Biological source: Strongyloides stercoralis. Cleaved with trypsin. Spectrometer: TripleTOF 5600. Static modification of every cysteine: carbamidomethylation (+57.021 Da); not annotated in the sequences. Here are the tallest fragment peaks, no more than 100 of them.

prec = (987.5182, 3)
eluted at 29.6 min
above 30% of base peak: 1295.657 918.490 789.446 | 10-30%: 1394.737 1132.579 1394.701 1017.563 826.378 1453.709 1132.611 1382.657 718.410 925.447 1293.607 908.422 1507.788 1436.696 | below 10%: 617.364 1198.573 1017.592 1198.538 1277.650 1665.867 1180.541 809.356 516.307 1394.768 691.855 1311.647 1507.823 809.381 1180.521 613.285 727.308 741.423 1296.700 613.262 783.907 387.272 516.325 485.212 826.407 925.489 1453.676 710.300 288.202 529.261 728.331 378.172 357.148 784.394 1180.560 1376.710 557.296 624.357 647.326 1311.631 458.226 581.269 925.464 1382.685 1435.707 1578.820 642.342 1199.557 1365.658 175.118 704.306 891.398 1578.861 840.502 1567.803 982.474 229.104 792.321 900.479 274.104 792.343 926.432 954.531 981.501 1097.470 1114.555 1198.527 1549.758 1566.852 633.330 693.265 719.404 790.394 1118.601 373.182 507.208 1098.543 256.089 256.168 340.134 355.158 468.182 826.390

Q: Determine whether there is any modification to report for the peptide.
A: No, there is none to report.

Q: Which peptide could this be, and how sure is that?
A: NNQQQNVVGDTLAALVYDVEATTEVLR, near certain, 99%

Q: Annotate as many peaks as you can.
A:
175.118 → y1
274.104 → internal GDT
288.202 → y2
357.148 → b3
387.272 → y3
468.182 → b4-NH3
485.212 → b4
507.208 → internal YDVE
516.307 → y4
613.262 → b5
617.364 → y5
718.410 → y6
727.308 → b6
789.446 → y7
809.356 → b7-NH3
826.378 → b7
900.479 → y8-H2O
908.422 → b8-NH3
918.490 → y8
925.447 → b8
981.501 → precursor-H2O+++
982.474 → b9
1017.563 → y9
1114.555 → y10-H2O
1132.579 → y10
1180.541 → b11-H2O
1198.538 → b11
1277.650 → y11-H2O
1293.607 → b12-H2O
1295.657 → y11
1311.631 → b12
1365.658 → b13-NH3
1376.710 → y12-H2O
1382.657 → b13
1394.701 → y12
1435.707 → b14-H2O
1436.696 → b14-NH3
1453.709 → b14
1507.788 → y13
1549.758 → b15-NH3
1578.820 → y14
1665.867 → b16

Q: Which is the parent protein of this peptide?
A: LIM zinc-binding domain-containing protein (A0A0K0E9M7), residues 307 to 333.

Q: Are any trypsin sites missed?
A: Zero.